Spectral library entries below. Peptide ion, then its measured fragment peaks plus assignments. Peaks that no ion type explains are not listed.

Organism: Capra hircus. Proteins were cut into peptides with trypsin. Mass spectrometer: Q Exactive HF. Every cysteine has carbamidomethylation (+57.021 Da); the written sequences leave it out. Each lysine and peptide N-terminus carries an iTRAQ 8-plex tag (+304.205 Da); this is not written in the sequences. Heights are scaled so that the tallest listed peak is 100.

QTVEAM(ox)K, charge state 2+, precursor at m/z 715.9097
<pre>
• 305.212 — 32 cleaved tag;
• 405.270 — 12 a1;
• 433.269 — 100 b1;
• 451.318 — 34 y1;
• 516.306 — 19 b2-H2O;
• 534.328 — 26 b2;
• 605.389 — 39 a3;
• 615.376 — 21 b3-H2O;
• 633.385 — 36 b3;
• 683.908 — 46 p-CH4SO++;
• 762.432 — 53 b4;
• 833.474 — 44 b5
</pre>
Assignment confidence: very strong

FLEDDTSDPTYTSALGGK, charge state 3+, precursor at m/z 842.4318
<pre>
• 136.076 — 100 imm Y;
• 171.113 — 16 int. LG;
• 199.108 — 23 int. PT;
• 213.088 — 12 int. DP;
• 305.211 — 22 cleaved tag;
• 451.318 — 29 y1;
• 452.275 — 31 b1;
• 508.338 — 20 y2;
• 565.359 — 95 b2;
• 678.437 — 29 y4;
• 694.404 — 18 b3;
• 809.428 — 13 b4;
• 836.504 — 11 y6;
• 924.460 — 29 b5;
• 1209.550 — 14 b8-H2O;
• 1227.566 — 83 b8;
• 1407.658 — 16 b10-H2O;
• 1425.665 — 12 b10
</pre>
Assignment confidence: very strong

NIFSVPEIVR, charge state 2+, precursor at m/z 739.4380
<pre>
• 158.092 — 12 y1-NH3;
• 175.119 — 81 y1;
• 227.103 — 54 int. PE;
• 257.162 — 15 y2-NH3;
• 274.188 — 12 y2;
• 340.187 — 42 int. PEI;
• 387.275 — 29 y3;
• 419.252 — 100 b1;
• 439.257 — 15 int. VPEI;
• 504.344 — 23 a2;
• 532.340 — 22 b2;
• 596.340 — 36 y5-NH3;
• 613.368 — 46 y5;
• 679.406 — 17 b3;
• 712.440 — 17 y6;
• 748.427 — 22 b4-H2O;
• 766.439 — 18 b4;
• 799.473 — 32 y7;
• 847.495 — 10 b5-H2O;
• 865.505 — 15 b5;
• 946.534 — 67 y8;
• 1059.612 — 37 y9
</pre>
Assignment confidence: very strong

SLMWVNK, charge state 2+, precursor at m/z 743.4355
<pre>
• 159.090 — 40 imm W;
• 305.208 — 35 cleaved tag;
• 364.245 — 14 a1;
• 392.241 — 86 b1;
• 451.314 — 44 y1;
• 477.329 — 31 a2;
• 487.315 — 28 b2-H2O;
• 505.325 — 77 b2;
• 565.356 — 35 y2;
• 608.374 — 29 a3;
• 636.365 — 100 b3;
• 664.423 — 23 y3;
• 794.448 — 26 a4;
• 822.445 — 57 b4;
• 850.506 — 24 y4;
• 921.509 — 24 b5
</pre>
Assignment confidence: very strong